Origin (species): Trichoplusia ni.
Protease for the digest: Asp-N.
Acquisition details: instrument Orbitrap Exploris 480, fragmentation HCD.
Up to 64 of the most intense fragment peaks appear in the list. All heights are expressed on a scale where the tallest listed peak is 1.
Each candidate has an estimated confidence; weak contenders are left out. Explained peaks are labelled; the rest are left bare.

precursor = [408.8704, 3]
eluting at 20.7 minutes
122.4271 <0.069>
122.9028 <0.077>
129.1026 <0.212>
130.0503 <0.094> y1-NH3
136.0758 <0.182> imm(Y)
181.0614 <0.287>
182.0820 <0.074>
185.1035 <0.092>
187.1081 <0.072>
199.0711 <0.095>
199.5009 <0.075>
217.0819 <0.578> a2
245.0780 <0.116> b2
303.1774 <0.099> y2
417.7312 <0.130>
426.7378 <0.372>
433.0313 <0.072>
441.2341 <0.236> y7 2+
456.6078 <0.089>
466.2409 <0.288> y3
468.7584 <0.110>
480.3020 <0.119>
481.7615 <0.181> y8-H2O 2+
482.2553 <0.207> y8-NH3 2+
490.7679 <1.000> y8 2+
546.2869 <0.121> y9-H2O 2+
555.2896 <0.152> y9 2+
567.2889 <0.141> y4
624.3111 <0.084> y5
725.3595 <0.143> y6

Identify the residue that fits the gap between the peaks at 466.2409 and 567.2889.
Gap 101.0480: threonine (T), residue mass 101.0477.

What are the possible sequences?
* DEVRTGTYRQ [0.99]

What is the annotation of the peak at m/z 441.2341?
That peak, m/z 441.2341, is y7 2+: the last 7 residues (RTGTYRQ), charge 2+.

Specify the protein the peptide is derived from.
Tubulin alpha chain (LOC113497986, A0A2H4WW89), residues 76 to 85; number of other genes with the same peptide: 2.